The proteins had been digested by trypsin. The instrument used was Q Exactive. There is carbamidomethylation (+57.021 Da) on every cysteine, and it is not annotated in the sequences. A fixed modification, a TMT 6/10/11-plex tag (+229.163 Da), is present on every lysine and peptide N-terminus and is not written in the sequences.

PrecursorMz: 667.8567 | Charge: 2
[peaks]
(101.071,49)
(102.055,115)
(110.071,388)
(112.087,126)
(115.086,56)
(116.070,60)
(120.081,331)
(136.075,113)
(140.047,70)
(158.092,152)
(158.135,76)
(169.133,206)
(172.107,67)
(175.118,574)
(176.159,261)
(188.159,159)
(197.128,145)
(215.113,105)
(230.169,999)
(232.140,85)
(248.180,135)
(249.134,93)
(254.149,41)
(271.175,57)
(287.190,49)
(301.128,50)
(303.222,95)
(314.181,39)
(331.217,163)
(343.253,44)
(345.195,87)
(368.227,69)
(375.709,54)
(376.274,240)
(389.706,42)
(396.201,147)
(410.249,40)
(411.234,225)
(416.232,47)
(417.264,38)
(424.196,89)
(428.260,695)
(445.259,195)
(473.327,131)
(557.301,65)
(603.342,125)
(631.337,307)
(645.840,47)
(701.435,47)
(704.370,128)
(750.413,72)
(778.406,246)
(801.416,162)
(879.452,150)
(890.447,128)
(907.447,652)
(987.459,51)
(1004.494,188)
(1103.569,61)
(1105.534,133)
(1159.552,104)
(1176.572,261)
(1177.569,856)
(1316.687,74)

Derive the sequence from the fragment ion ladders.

The neutral mass of the precursor (m/z 667.8567, 2+) is 1333.699 Da.

y-ion ladder, read starting at the C-terminus, from H2O plus a proton (19.018):
y1 175.118: +156.100 = R
y2 232.140: +57.022 = G
y4 428.260: +196.120 = a gap that could be P + V
y5 557.301: +129.041 = E
y6 704.370: +147.069 = F
y7 890.447: +186.077 = W
What remains between the final y ion and the whole peptide (MH+)? 444.26 = a gap that could be N + T, or Q + S, after taking off the terminal +229.16

Here is the b series, read from the N-terminus and starting from a proton (1.007):
b1 331.217: +330.210 = T with the terminal +229.16
b2 445.259: +114.042 = N
b3 631.337: +186.078 = W
b4 778.406: +147.069 = F
b5 907.447: +129.041 = E
b6 1004.494: +97.047 = P
b7 1103.569: +99.075 = V
Final b -> MH+ less water: 213.13 = a gap that could be G + R, or N + V

The match is TNWFEPVGR (calculated mass 1333.698 Da).

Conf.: 0.99
Interpreted peaks: 102.055: immonium E; 112.087: immonium R-17; 120.081: immonium F; 158.092: y(1)-17; 169.133: int(PV-28); 175.118: y(1); 197.128: int(PV); 215.113: y(2)-17; 230.169: intact tag; 232.140: y(2); 254.149: int(PVG); 301.128: int(NW); 303.222: a(1); 314.181: y(3)-17; 331.217: b(1); 410.249: y(4)-18; 411.234: y(4)-17; 417.264: a(2); 428.260: y(4); 445.259: b(2); 557.301: y(5); 603.342: a(3); 631.337: b(3); 704.370: y(6); 750.413: a(4); 778.406: b(4); 879.452: a(5); 890.447: y(7); 907.447: b(5); 1004.494: b(6); 1103.569: b(7)